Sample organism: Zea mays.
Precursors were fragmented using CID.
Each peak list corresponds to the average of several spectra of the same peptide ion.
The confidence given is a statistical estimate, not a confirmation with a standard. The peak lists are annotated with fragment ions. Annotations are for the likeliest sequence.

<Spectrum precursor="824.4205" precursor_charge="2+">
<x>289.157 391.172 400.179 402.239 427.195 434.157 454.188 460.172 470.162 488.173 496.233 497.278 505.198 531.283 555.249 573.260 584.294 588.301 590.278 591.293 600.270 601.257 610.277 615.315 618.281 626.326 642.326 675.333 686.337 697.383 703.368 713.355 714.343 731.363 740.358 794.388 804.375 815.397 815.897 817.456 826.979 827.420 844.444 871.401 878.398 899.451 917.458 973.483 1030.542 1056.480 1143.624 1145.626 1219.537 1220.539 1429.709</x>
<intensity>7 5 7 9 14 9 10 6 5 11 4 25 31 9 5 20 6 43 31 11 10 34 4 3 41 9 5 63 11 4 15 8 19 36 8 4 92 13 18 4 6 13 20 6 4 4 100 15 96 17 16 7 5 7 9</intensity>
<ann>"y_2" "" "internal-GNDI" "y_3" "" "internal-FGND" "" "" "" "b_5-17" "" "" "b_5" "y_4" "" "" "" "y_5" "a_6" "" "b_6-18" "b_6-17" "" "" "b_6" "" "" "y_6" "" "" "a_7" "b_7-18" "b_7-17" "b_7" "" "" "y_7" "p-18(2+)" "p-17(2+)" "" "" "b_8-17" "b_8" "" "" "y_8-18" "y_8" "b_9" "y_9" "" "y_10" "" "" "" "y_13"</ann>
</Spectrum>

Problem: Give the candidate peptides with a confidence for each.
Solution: AFGNDILLESGEINR [firm, 99%]